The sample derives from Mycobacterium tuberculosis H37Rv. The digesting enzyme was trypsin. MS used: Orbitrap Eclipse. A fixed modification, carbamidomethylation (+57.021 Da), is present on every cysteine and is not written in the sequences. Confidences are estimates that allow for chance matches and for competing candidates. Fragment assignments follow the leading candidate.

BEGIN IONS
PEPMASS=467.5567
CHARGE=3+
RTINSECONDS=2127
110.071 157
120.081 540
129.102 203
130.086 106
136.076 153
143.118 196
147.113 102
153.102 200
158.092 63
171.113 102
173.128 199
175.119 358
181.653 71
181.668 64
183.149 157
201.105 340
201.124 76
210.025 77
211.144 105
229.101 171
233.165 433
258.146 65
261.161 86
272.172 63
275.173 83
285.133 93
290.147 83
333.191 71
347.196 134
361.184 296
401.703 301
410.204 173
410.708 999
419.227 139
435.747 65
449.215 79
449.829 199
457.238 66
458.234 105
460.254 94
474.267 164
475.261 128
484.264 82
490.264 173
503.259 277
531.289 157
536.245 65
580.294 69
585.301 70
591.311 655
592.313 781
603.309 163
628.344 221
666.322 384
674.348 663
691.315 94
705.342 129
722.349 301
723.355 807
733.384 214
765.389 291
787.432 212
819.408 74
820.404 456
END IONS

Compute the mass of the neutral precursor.
1399.648 Da, which is the difference m/z − 1.00728 multiplied by 3.

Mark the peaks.
ion	m/z
y1 +R	175.119
y2 +D	290.147
y3 +A	361.184
y4 +V	460.254
y5 +A	531.289
y6 +P	628.344
b2 +HF	285.133
y1-NH3	158.092
imm. H	110.071
imm. F	120.081

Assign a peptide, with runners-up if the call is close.
HFTENGSPAVADR, 99%
Probable second peptide in the scan: LPMTAGSGAK (2+, m/z 466.75): y1 147.113, b2 211.144, y3 275.173, y5 419.227, y6 490.264, y7 591.311, y8 722.349, y9 819.408